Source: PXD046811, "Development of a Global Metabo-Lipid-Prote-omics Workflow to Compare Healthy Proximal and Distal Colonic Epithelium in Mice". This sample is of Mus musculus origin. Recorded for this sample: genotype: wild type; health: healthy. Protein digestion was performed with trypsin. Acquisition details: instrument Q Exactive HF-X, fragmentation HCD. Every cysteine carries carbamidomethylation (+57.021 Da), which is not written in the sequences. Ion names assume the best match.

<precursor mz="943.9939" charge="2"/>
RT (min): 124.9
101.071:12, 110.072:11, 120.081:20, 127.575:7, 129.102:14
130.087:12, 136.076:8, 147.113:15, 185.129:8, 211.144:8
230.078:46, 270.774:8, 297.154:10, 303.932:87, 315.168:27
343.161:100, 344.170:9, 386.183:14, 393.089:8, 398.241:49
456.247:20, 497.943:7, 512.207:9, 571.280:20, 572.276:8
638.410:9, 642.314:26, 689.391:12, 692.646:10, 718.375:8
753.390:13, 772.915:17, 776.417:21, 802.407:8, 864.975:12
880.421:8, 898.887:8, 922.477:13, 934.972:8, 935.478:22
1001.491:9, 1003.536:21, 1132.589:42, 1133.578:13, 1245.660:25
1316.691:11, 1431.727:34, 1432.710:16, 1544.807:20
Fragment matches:
y1+ +K 147.113
y6+ 689.391
y7+ +S 776.417
y9+ +NL 1003.536
y10+ +E 1132.589
y11+ +L 1245.660
y12+ +A 1316.691
y13+ +D 1431.727
y14+ +L 1544.807
y14++ 772.915
y16++ +AI 864.975
b2+ +[Carbamyl]-DA 230.078
b3+ +I 343.161
b4+ +L 456.247
b5+ +D 571.280
b6+ +A 642.314
y1-H2O+ 129.102
y1-NH3+ 130.087
a3+ 315.168
prec-H2O++ 934.972
prec-NH3++ 935.478
internal AI 185.129
Rank 1: [Carbamyl]-DAILDALENLSGDELKK
Confidence in the match: highly likely
Lower-ranked matches: none close
Precursor mass error: +5.3 ppm; Bond coverage: 11 of 16; From protein: Apoptosis-associated speck-like protein containing a CARD (Pycard, Q9EPB4); Species: Mus musculus; Stretches of unproven order: N9-L10, G12-K16